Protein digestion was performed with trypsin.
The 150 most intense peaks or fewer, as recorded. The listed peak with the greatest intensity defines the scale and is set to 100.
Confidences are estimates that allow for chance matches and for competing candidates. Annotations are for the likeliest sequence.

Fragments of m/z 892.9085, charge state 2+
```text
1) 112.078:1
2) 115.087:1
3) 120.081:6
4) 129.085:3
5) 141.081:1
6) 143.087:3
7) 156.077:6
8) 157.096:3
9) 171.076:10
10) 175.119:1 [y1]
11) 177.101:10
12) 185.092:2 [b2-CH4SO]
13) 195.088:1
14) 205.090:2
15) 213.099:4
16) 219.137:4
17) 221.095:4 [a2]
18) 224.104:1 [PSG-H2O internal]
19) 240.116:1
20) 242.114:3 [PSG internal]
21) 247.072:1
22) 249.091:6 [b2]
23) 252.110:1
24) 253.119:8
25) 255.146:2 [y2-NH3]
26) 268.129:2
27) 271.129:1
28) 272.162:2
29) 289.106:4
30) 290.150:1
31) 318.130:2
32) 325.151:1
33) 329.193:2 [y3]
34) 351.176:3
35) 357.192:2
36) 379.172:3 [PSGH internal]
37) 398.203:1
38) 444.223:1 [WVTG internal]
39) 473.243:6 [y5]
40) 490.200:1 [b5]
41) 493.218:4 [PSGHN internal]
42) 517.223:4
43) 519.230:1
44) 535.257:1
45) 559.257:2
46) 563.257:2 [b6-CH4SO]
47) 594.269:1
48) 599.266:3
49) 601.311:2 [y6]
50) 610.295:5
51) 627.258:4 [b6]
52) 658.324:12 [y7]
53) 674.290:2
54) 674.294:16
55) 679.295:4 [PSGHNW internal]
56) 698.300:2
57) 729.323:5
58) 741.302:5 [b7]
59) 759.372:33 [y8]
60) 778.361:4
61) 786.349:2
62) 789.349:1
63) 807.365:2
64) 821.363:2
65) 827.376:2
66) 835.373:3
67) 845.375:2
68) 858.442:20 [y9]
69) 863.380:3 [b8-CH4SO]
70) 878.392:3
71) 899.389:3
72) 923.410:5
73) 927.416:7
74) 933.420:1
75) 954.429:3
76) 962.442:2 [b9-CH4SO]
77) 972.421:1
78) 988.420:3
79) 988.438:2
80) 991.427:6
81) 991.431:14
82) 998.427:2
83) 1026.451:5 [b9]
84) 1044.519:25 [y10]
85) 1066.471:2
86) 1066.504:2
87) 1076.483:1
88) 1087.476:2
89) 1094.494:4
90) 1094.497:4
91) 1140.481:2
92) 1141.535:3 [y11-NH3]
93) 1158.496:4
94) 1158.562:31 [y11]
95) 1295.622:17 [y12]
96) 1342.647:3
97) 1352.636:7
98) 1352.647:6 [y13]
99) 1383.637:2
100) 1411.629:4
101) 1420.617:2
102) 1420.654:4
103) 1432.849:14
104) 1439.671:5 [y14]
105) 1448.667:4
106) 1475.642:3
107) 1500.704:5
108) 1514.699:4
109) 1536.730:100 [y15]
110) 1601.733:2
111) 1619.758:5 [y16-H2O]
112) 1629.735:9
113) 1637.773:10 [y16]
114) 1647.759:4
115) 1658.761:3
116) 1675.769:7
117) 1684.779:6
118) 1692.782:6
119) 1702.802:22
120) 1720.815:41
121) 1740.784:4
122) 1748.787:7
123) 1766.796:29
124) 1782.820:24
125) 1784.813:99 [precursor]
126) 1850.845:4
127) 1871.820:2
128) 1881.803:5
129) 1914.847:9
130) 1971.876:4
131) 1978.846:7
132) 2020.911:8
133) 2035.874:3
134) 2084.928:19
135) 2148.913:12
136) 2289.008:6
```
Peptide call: M(+15.99)TPSGHNWVTGQGSGPR
Certainty: secure, 99%
Elemental formula: C74H113N25O25S | Monoisotopic mass: 1783.8060 Da | Mass error: -2.0 ppm | Residues the ladder does not order: G13-S14, G15-P16